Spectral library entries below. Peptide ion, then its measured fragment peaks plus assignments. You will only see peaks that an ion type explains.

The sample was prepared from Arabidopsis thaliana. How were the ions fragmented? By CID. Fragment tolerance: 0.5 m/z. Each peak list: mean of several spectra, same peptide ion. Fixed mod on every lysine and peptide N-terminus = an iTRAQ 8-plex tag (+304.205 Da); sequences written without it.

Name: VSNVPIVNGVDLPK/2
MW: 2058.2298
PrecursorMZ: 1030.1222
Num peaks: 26
404.36 267 b1
451.42 352 y1
548.38 447 y2
605.42 370 b3
661.45 497 y3
662.48 124 y3 isotope
676.44 165 a4
704.38 999 b4
705.52 189 b4 isotope
776.52 169 y4
914.47 187 b6
932.72 193 y6
1013.72 309 b7
1021.33 238 p-18^2
1127.63 94 b8
1128.73 262 y8-17
1283.81 135 b10
1355.91 763 y10
1356.82 604 y10 isotope
1381.79 169 b11-17
1398.71 757 b11
1399.72 485 b11 isotope
1511.81 483 b12
1512.82 377 b12 isotope
1656.08 171 y13
1656.99 125 y13 isotope
Est. probability: 99%